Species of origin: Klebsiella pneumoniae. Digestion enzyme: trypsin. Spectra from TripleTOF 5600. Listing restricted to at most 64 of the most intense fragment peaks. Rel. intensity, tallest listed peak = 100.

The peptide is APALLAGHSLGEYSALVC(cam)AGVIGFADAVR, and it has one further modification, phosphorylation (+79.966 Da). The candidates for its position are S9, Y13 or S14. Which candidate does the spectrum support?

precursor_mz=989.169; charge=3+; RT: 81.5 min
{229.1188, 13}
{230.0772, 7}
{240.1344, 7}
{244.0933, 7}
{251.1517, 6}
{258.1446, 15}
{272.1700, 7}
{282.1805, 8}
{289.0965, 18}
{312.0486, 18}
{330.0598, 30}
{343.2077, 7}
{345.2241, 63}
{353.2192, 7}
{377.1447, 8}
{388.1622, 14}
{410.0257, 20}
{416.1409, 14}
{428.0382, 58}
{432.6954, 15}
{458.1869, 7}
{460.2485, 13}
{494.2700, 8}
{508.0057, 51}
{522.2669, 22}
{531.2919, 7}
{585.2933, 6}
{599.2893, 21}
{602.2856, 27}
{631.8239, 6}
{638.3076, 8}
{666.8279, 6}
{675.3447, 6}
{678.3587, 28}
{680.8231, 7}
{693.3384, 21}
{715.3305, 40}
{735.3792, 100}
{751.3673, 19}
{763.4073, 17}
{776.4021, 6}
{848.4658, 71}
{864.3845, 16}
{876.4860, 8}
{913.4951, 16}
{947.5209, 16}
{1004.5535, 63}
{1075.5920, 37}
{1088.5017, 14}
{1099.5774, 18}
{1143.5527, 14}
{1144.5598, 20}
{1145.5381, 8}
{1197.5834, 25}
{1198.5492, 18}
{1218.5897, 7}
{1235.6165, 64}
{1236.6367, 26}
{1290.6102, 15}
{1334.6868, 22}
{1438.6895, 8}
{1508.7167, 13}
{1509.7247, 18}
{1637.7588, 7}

Fits S9, not Y13: b12^2+ at 599.2893 and b12 at 1197.5834. Localization to S9 is in line with b12^2+ at 599.2893, b13^2+ at 680.8231 and b12 at 1197.5834; localization to S14 is not. The modification resides on S9; written in full, APALLAGHS(ph)LGEYSALVC(cam)AGVIGFADAVR.

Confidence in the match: probable, 90%
Identified fragments:
345.2241 → y3
460.2485 → y4
531.2919 → y5
678.3587 → y6
735.3792 → y7
848.4658 → y8
947.5209 → y9
1004.5535 → y10
1075.5920 → y11
1235.6165 → y12
1334.6868 → y13
240.1344 → b3
353.2192 → b4
1197.5834 → b12
599.2893 → b12^2+
680.8231 → b13^2+
1144.5598 → b23^2+
494.2700 → y10-NH3^2+
1218.5897 → y12-NH3
1099.5774 → b12-H3PO4
631.8239 → b13-H3PO4^2+
675.3447 → b14-H3PO4^2+
715.3305 → b14-H2O^2+
282.1805 → internal PAL
289.0965 → internal C(cam)AG
388.1622 → internal VC(cam)AG